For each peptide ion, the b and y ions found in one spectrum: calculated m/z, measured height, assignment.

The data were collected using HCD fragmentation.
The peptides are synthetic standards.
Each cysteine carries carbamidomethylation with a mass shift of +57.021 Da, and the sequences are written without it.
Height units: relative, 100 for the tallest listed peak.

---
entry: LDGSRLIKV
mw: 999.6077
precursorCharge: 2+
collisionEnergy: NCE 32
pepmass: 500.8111
peakList:
- {mz: 755.441, intensity: 100, ion: "b7"}
- {mz: 887.531, intensity: 89, ion: "y8"}
- {mz: 772.504, intensity: 82, ion: "y7"}
- {mz: 642.357, intensity: 49, ion: "b6"}
- {mz: 246.181, intensity: 45, ion: "y2"}
- {mz: 386.756, intensity: 37, ion: "y7^2"}
- {mz: 229.118, intensity: 29, ion: "b2"}
- {mz: 883.536, intensity: 26, ion: "b8"}
- {mz: 118.086, intensity: 19, ion: "y1"}
- {mz: 444.269, intensity: 19, ion: "y8^2"}
- {mz: 529.273, intensity: 18, ion: "b5"}
- {mz: 442.272, intensity: 8, ion: "b8^2"}
- {mz: 715.482, intensity: 5, ion: "y6"}
- {mz: 359.265, intensity: 4, ion: "y3"}
- {mz: 286.140, intensity: 3, ion: "b3"}
- {mz: 321.682, intensity: 3, ion: "b6^2"}
- {mz: 628.450, intensity: 3, ion: "y5"}

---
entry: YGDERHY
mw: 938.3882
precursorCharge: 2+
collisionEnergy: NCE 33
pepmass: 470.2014
peakList:
- {mz: 776.332, intensity: 100, ion: "y6"}
- {mz: 604.284, intensity: 51, ion: "y4"}
- {mz: 388.670, intensity: 33, ion: "y6^2"}
- {mz: 719.311, intensity: 27, ion: "y5"}
- {mz: 475.241, intensity: 15, ion: "y3"}
- {mz: 182.081, intensity: 14, ion: "y1"}
- {mz: 758.322, intensity: 13, ion: "b6"}
- {mz: 319.140, intensity: 12, ion: "y2"}
- {mz: 379.664, intensity: 12, ion: "b6^2"}
- {mz: 621.263, intensity: 12, ion: "b5"}
- {mz: 221.092, intensity: 11, ion: "b2"}
- {mz: 302.646, intensity: 9, ion: "y4^2"}
- {mz: 360.159, intensity: 6, ion: "y5^2"}
- {mz: 336.119, intensity: 4, ion: "b3"}

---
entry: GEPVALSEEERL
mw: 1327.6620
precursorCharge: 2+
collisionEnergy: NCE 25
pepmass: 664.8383
peakList:
- {mz: 571.806, intensity: 100, ion: "y10^2"}
- {mz: 762.363, intensity: 17, ion: "y6"}
- {mz: 946.484, intensity: 17, ion: "y8"}
- {mz: 875.447, intensity: 12, ion: "y7"}
- {mz: 454.230, intensity: 8, ion: "b5"}
- {mz: 567.314, intensity: 8, ion: "b6"}
- {mz: 1142.605, intensity: 6, ion: "y10"}
- {mz: 675.331, intensity: 4, ion: "y5"}
- {mz: 187.071, intensity: 3, ion: "b2"}
- {mz: 284.124, intensity: 3, ion: "b3"}
- {mz: 383.193, intensity: 3, ion: "b4"}
- {mz: 546.288, intensity: 2, ion: "y4"}
- {mz: 654.346, intensity: 2, ion: "b7"}
- {mz: 1045.552, intensity: 2, ion: "y9"}
- {mz: 417.246, intensity: 1, ion: "y3"}
- {mz: 599.291, intensity: 1, ion: "b11^2"}

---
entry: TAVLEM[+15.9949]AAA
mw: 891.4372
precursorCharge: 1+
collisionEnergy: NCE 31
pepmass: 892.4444
peakList:
- {mz: 272.160, intensity: 100, ion: "b3"}
- {mz: 173.092, intensity: 49, ion: "b2"}
- {mz: 514.287, intensity: 27, ion: "b5"}
- {mz: 385.245, intensity: 24, ion: "b4"}
- {mz: 379.165, intensity: 18, ion: "y4"}
- {mz: 661.323, intensity: 13, ion: "b6"}
- {mz: 732.360, intensity: 13, ion: "b7"}
- {mz: 508.207, intensity: 6, ion: "y5"}
- {mz: 232.129, intensity: 5, ion: "y3"}
- {mz: 161.092, intensity: 3, ion: "y2"}
- {mz: 621.291, intensity: 3, ion: "y6"}
- {mz: 803.397, intensity: 3, ion: "b8"}

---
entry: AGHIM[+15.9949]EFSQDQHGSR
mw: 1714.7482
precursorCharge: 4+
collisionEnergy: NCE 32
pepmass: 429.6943
peakList:
- {mz: 457.707, intensity: 100, ion: "y8^2"}
- {mz: 319.172, intensity: 86, ion: "y3"}
- {mz: 456.231, intensity: 66, ion: "y4"}
- {mz: 699.317, intensity: 57, ion: "y6"}
- {mz: 266.125, intensity: 50, ion: "b3"}
- {mz: 655.287, intensity: 41, ion: "b6"}
- {mz: 526.244, intensity: 34, ion: "b5"}
- {mz: 584.290, intensity: 34, ion: "y5"}
- {mz: 228.619, intensity: 24, ion: "y4^2"}
- {mz: 379.209, intensity: 22, ion: "b4"}
- {mz: 350.162, intensity: 20, ion: "y6^2"}
- {mz: 531.242, intensity: 18, ion: "y9^2"}
- {mz: 175.119, intensity: 14, ion: "y1"}
- {mz: 262.151, intensity: 12, ion: "y2"}
- {mz: 414.191, intensity: 12, ion: "y7^2"}
- {mz: 328.147, intensity: 10, ion: "b6^2"}
- {mz: 914.407, intensity: 10, ion: "y8"}
- {mz: 263.626, intensity: 8, ion: "b5^2"}
- {mz: 292.649, intensity: 8, ion: "y5^2"}
- {mz: 827.375, intensity: 7, ion: "y7"}
- {mz: 129.066, intensity: 6, ion: "b2"}
- {mz: 548.911, intensity: 4, ion: "y14^3"}
- {mz: 595.763, intensity: 3, ion: "y10^2"}
- {mz: 305.474, intensity: 2, ion: "y8^3"}
- {mz: 509.227, intensity: 2, ion: "b9^2"}
- {mz: 802.355, intensity: 2, ion: "b7"}
- {mz: 529.904, intensity: 1, ion: "y13^3"}
- {mz: 725.823, intensity: 1, ion: "y12^2"}
- {mz: 1061.476, intensity: 1, ion: "y9"}
- {mz: 1190.518, intensity: 1, ion: "y10"}

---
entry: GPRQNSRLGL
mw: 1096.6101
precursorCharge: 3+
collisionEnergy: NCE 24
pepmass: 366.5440
peakList:
- {mz: 483.765, intensity: 100, ion: "b9^2"}
- {mz: 545.341, intensity: 42, ion: "y5"}
- {mz: 472.275, intensity: 40, ion: "y8^2"}
- {mz: 398.712, intensity: 31, ion: "b7^2"}
- {mz: 132.102, intensity: 23, ion: "y1"}
- {mz: 458.309, intensity: 19, ion: "y4"}
- {mz: 455.254, intensity: 17, ion: "b8^2"}
- {mz: 189.123, intensity: 15, ion: "y2"}
- {mz: 439.241, intensity: 13, ion: "b4"}
- {mz: 659.383, intensity: 13, ion: "y6"}
- {mz: 520.802, intensity: 10, ion: "y9^2"}
- {mz: 220.124, intensity: 5, ion: "b4^2"}
- {mz: 553.284, intensity: 5, ion: "b5"}
- {mz: 302.207, intensity: 4, ion: "y3"}
- {mz: 311.183, intensity: 4, ion: "b3"}
- {mz: 277.146, intensity: 3, ion: "b5^2"}
- {mz: 155.081, intensity: 2, ion: "b2"}
- {mz: 320.662, intensity: 2, ion: "b6^2"}
- {mz: 156.095, intensity: 1, ion: "b3^2"}
- {mz: 273.174, intensity: 1, ion: "y5^2"}

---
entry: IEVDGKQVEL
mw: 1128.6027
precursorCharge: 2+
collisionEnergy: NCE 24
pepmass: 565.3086
peakList:
- {mz: 243.134, intensity: 100, ion: "b2"}
- {mz: 887.483, intensity: 84, ion: "y8"}
- {mz: 788.415, intensity: 33, ion: "y7"}
- {mz: 869.473, intensity: 29, ion: "b8"}
- {mz: 499.761, intensity: 25, ion: "b9^2"}
- {mz: 998.515, intensity: 17, ion: "b9"}
- {mz: 1016.526, intensity: 17, ion: "y9"}
- {mz: 673.388, intensity: 14, ion: "y6"}
- {mz: 132.102, intensity: 11, ion: "y1"}
- {mz: 342.202, intensity: 10, ion: "b3"}
- {mz: 261.145, intensity: 7, ion: "y2"}
- {mz: 444.245, intensity: 7, ion: "y8^2"}
- {mz: 770.404, intensity: 6, ion: "b7"}
- {mz: 457.229, intensity: 5, ion: "b4"}
- {mz: 435.240, intensity: 4, ion: "b8^2"}
- {mz: 508.767, intensity: 4, ion: "y9^2"}

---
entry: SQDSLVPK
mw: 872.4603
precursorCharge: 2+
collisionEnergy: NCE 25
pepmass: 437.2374
peakList:
- {mz: 658.377, intensity: 100, ion: "y6"}
- {mz: 244.166, intensity: 90, ion: "y2"}
- {mz: 216.098, intensity: 47, ion: "b2"}
- {mz: 543.350, intensity: 14, ion: "y5"}
- {mz: 331.125, intensity: 8, ion: "b3"}
- {mz: 343.234, intensity: 8, ion: "y3"}
- {mz: 393.721, intensity: 7, ion: "y7^2"}
- {mz: 630.309, intensity: 6, ion: "b6"}
- {mz: 147.113, intensity: 5, ion: "y1"}
- {mz: 531.241, intensity: 5, ion: "b5"}
- {mz: 456.318, intensity: 3, ion: "y4"}
- {mz: 418.157, intensity: 2, ion: "b4"}
- {mz: 786.436, intensity: 2, ion: "y7"}

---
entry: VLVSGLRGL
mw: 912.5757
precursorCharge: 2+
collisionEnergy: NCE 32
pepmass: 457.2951
peakList:
- {mz: 701.430, intensity: 100, ion: "y7"}
- {mz: 602.362, intensity: 75, ion: "y6"}
- {mz: 213.160, intensity: 41, ion: "b2"}
- {mz: 515.330, intensity: 15, ion: "y5"}
- {mz: 814.515, intensity: 14, ion: "y8"}
- {mz: 312.228, intensity: 2, ion: "b3"}
- {mz: 345.224, intensity: 2, ion: "y3"}
- {mz: 458.309, intensity: 2, ion: "y4"}

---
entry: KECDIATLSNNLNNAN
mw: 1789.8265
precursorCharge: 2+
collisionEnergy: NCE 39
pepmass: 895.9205
peakList:
- {mz: 533.202, intensity: 100, ion: "b4"}
- {mz: 646.286, intensity: 68, ion: "b5"}
- {mz: 717.324, intensity: 64, ion: "b6"}
- {mz: 818.371, intensity: 56, ion: "b7"}
- {mz: 133.061, intensity: 52, ion: "y1"}
- {mz: 418.175, intensity: 45, ion: "b3"}
- {mz: 258.145, intensity: 35, ion: "b2"}
- {mz: 931.455, intensity: 33, ion: "b8"}
- {mz: 204.098, intensity: 30, ion: "y2"}
- {mz: 623.790, intensity: 14, ion: "b11^2"}
- {mz: 1018.487, intensity: 14, ion: "b9"}
- {mz: 1132.530, intensity: 12, ion: "b10"}
- {mz: 318.141, intensity: 11, ion: "y3"}
- {mz: 680.332, intensity: 11, ion: "b12^2"}
- {mz: 1246.573, intensity: 9, ion: "b11"}
- {mz: 432.184, intensity: 8, ion: "y4"}